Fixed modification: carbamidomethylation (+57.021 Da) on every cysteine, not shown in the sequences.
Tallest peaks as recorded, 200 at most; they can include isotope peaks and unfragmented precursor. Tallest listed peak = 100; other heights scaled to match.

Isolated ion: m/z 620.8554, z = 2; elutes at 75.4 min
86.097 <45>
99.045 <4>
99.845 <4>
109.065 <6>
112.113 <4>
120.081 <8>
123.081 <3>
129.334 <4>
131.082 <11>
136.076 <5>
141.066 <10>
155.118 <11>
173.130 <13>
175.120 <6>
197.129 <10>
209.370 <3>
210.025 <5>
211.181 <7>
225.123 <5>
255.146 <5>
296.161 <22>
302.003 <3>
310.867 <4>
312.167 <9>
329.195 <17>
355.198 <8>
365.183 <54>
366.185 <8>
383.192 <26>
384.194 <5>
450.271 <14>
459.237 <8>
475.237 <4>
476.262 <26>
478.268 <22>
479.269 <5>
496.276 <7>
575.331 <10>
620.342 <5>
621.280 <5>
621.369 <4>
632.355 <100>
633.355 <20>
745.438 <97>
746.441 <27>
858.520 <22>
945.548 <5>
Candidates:
1. [Gln->pyro-Glu]-QIASILGVFGPR [0.99]
PTMs: cyclisation to pyroglutamate on the N-terminus
Chemical formula: C58H93N15O15
Precursor mass error: -1.1 ppm
Intensity explained: 82%
Cleavages seen: 9 of 11
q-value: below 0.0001
Observed mass: 1239.696 Da
Annotation:
y6: 632.355
y7: 745.438
b4-H2O: 365.183
L/I immonium: 86.097
y7 M+1: 746.441
y4: 476.262
b4: 383.192
y8: 858.520
b3: 296.161
b5-H2O: 478.268
y6 M+1: 633.355
y3: 329.195
a2: 197.129
y5: 575.331
y3-NH3: 312.167
b4-H2O M+1: 366.185
y4-NH3: 459.237
F immonium: 120.081
a4: 355.198
b5: 496.276
y1: 175.120
b2: 225.123
y2-NH3: 255.146
y9: 945.548
b4 M+1: 384.194
b5-H2O M+1: 479.269

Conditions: The origin of the sample is Fusarium graminearum. The sample: extract: stress granule-enriched fraction. The proteins underwent trypsin digestion. Instrument used: Q Exactive.